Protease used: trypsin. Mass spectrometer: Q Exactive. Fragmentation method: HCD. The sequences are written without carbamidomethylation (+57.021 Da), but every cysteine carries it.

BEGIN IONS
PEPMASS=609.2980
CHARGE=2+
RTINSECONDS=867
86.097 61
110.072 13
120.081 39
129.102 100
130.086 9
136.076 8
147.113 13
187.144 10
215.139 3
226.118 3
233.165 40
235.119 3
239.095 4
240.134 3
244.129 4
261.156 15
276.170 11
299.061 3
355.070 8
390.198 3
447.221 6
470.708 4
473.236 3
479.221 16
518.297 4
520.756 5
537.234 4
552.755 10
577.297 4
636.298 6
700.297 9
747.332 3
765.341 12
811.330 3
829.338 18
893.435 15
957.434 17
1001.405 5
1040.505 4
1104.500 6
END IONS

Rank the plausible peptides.
1) IFKEYM[+15.9949]ENK [very strong, 99%]

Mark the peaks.
86.097 → Imm-L/I
120.081 → Imm-F
129.102 → y1-H2O
130.086 → y1-NH3
136.076 → Imm-Y
147.113 → y1
233.165 → a2
244.129 → y2-NH3
261.156 → b2
276.170 → int FK
390.198 → y3
470.708 → b7-NH3++
473.236 → y4-CH4SO
479.221 → b7++
518.297 → b4
520.756 → y8-CH4SO++
537.234 → y4
552.755 → y8++
577.297 → p-CH4SO++
636.298 → y5-CH4SO
700.297 → y5
765.341 → y6-CH4SO
811.330 → y6-H2O
829.338 → y6
893.435 → y7-CH4SO
957.434 → b7
1040.505 → y8-CH4SO
1104.500 → y8

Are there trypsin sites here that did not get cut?
Yes: after K3 (1 in all).

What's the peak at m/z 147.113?
Assignment for m/z 147.113: y1, i.e. the last residue (K), charge 1+.

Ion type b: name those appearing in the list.
b2, b4 and b7.

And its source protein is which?
Glucose-6-phosphate isomerase (pgi, A3DBX9, Acetivibrio thermocellus), residues 157 to 165.